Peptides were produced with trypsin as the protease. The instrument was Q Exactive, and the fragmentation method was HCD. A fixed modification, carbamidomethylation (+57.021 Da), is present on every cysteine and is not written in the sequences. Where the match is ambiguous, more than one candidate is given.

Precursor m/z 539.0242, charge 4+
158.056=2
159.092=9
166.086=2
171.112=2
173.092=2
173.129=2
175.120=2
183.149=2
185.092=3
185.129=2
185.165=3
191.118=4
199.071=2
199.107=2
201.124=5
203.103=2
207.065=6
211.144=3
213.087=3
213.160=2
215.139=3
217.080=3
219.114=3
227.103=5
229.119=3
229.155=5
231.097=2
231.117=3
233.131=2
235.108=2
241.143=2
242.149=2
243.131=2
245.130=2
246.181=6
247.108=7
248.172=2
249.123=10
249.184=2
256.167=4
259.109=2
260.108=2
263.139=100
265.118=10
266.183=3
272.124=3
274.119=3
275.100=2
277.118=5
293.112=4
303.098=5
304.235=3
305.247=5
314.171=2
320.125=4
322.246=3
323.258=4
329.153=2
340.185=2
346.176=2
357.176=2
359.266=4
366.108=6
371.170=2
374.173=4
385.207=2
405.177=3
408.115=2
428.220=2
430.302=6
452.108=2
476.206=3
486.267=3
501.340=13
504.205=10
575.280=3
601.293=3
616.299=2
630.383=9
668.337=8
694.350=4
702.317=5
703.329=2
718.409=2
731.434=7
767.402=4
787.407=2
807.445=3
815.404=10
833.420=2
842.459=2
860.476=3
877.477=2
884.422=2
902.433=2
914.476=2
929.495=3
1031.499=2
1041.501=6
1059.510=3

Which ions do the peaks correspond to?
  246.181 y2+
  359.266 y3+
  430.302 y4+
  501.340 y5+
  630.383 y6+
  731.434 y7+
  860.476 y8+
  293.112 b2+
  833.420 b7+
  1059.510 b9+
  229.155 y2-NH3+
  842.459 y8-H2O+
  929.495 y9-H2O+
  275.100 b2-H2O+
  374.173 b3-H2O+
  702.317 b6-H2O+
  815.404 b7-H2O+
  1041.501 b9-H2O+
  265.118 a2+
  256.167 internal-AAL
  272.124 internal-VGD
  340.185 internal-LPE
  385.207 internal-EAAL

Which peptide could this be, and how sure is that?
1. EYVGDRLPEFSETEAALVK, confident

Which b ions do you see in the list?
b2, b7 and b9.